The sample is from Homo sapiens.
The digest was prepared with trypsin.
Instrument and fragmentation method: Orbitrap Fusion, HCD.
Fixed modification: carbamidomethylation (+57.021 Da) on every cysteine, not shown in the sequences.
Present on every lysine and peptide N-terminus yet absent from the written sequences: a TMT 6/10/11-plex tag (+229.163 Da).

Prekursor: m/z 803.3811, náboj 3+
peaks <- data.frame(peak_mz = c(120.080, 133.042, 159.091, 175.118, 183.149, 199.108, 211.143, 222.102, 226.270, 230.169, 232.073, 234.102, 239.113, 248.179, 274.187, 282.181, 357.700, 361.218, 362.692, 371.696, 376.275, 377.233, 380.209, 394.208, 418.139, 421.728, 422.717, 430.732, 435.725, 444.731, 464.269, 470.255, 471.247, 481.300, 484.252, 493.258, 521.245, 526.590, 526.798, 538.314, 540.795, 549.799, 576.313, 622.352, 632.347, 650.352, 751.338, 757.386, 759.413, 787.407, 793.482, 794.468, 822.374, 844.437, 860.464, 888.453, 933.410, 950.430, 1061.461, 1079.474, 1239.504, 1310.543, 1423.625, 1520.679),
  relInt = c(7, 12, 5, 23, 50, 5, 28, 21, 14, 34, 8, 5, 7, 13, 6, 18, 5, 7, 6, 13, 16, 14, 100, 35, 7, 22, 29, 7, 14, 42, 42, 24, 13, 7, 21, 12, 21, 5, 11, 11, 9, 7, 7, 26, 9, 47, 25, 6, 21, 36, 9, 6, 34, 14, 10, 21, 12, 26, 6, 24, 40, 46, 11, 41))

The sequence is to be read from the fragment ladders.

Precursor m/z 803.3811, charge 3+, neutral mass 2407.121 Da.

y ions in order from the C-terminus, measured from water plus a proton (19.018):
y1 175.118: +156.100 = R
y2 274.187: +99.069 = V
y3 361.218: +87.031 = S
y4 521.245: +160.027 = C(+57.02)
y6 751.338: +230.093 = tentatively E + T, or M + V, order unknown
y7 822.374: +71.036 = A
y8 950.430: +128.056 = Q
y9 1079.474: +129.044 = E
y10 1239.504: +160.030 = C(+57.02)
y11 1310.543: +71.039 = A
y12 1423.625: +113.082 = L/I
y13 1520.679: +97.054 = P
Final y -> MH+: 887.45 = an unassigned stretch

b ladder, starting at 1.007 for a proton, read from the N-terminus:
b1 377.233: +376.226 = F with the terminal +229.16
b2 464.269: +87.036 = S
b3 650.352: +186.083 = W
b4 787.407: +137.055 = H
b5 888.453: +101.046 = T

From these steps alone: FSWHTPLACEQA(230.093 Da)CSVR. Leu and Ile weigh the same, so both are written L.

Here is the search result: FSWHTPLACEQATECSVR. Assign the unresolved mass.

TE weighs 230.090, for the gap of 230.093.
The peptide's calculated mass is 2407.125 Da.

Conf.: confident, 99%
Labelled peaks: 175.118 y1 | 274.187 y2 | 361.218 y3 | 521.245 y4 | 751.338 y6 | 822.374 y7 | 950.430 y8 | 1079.474 y9 | 1239.504 y10 | 1310.543 y11 | 1423.625 y12 | 1520.679 y13 | 377.233 b1 | 464.269 b2 | 650.352 b3 | 787.407 b4 | 394.208 b4^2+ | 888.453 b5 | 444.731 b5^2+ | 493.258 b6^2+ | 549.799 b7^2+ | 933.410 y8-NH3 | 1061.461 y9-H2O | 435.725 b5-H2O^2+ | 484.252 b6-H2O^2+ | 540.795 b7-H2O^2+ | 576.313 b8-H2O^2+ | 622.352 a3 | 759.413 a4 | 860.464 a5 | 183.149 int(PL-CO) | 199.108 int(TP) | 211.143 int(PL) | 232.073 int(AC) | 239.113 int(HT) | 282.181 int(PLA) | 418.139 int(CEQ) | 120.080 F immonium | 133.042 C(cam) immonium | 159.091 W immonium | 230.169 cleaved tag